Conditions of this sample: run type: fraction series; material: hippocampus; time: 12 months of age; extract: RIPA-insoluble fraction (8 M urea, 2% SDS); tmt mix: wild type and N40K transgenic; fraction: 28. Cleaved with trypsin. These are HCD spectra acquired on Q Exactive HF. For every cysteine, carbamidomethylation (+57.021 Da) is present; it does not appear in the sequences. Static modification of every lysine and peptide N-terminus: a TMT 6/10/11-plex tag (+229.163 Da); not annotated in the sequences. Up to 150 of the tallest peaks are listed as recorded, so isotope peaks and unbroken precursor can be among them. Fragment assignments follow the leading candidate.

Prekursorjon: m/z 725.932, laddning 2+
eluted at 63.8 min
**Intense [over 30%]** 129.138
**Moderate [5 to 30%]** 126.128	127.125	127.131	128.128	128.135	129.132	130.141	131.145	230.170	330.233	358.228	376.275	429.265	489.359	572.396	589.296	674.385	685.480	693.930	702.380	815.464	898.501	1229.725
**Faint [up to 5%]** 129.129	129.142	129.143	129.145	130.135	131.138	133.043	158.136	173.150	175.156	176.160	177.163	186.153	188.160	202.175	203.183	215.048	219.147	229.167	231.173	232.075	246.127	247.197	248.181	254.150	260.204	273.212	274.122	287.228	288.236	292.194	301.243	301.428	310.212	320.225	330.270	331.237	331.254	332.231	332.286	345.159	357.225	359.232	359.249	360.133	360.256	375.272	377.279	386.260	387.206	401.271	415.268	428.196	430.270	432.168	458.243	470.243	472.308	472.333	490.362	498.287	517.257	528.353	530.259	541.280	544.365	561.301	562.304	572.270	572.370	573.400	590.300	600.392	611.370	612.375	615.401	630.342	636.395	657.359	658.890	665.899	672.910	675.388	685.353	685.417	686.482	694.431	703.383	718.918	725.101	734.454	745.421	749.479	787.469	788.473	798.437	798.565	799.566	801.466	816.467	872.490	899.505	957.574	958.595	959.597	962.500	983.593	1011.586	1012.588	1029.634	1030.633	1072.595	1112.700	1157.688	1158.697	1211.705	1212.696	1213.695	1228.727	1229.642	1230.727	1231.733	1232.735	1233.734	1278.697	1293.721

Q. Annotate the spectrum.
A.
- 376.275: y1 +K
- 489.359: y2 +I
- 636.395: y3 +M[+15.9949]
- 749.479: y4 +L
- 358.228: b1 +Q
- 429.265: b2 +A
- 589.296: b3 +C
- 702.380: b4 +I
- 815.464: b5 +L
- 962.500: b6 +M[+15.9949]
- 359.249: y1-17
- 472.333: y2-17
- 572.396: y3-64
- 685.480: y4-64
- 798.565: y5-64
- 958.595: y6-64
- 1029.634: y7-64
- 572.270: b3-17
- 685.353: b4-17
- 798.437: b5-17
- 898.501: b6-64
- 1011.586: b7-64
- 330.233: a1
- 401.271: a2
- 561.301: a3
- 674.385: a4
- 787.469: a5
- 693.930: prec-64^2
- 232.075: internal AC
- 246.127: internal CI-28
- 274.122: internal CI
- 345.159: internal ACI
- 387.206: internal CIL
- 458.243: internal ACIL
- 133.043: imm(C(cam))
- 230.170: cleaved tag
- 126.128: reporter
- 127.125: reporter
- 127.131: reporter
- 128.128: reporter
- 128.135: reporter
- 129.129: reporter
- 129.132: reporter
- 129.138: reporter
- 129.142: reporter
- 129.143: reporter
- 129.145: reporter
- 130.135: reporter
- 130.141: reporter
- 131.138: reporter
- 131.145: reporter
- 231.173: cleaved tag 13C
- 331.237: a1 13C
- 359.232: b1 13C
- 377.279: y1 13C
- 430.270: b2 13C
- 490.362: y2 13C
- 562.304: a3 13C
- 573.400: y3-64 13C
- 590.300: b3 13C
- 675.388: a4 13C
- 686.482: y4-64 13C
- 694.431: prec-64^2 13C
- 703.383: b4 13C
- 788.473: a5 13C
- 799.566: y5-64 13C
- 816.467: b5 13C
- 899.505: b6-64 13C
- 959.597: y6-64 13C
- 1012.588: b7-64 13C
- 1030.633: y7-64 13C

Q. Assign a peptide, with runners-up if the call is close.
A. QACILM[+15.9949]IK
Confidence: 0.99

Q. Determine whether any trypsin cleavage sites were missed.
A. Zero.

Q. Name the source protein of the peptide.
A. Myosin-11 (Myh11, O08638), residues 745 to 752.

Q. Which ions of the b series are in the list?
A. b1, b2, b3, b4, b5 and b6.

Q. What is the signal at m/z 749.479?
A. The m/z 749.479 peak is y4, meaning the last 4 residues (LMIK), charge 1+.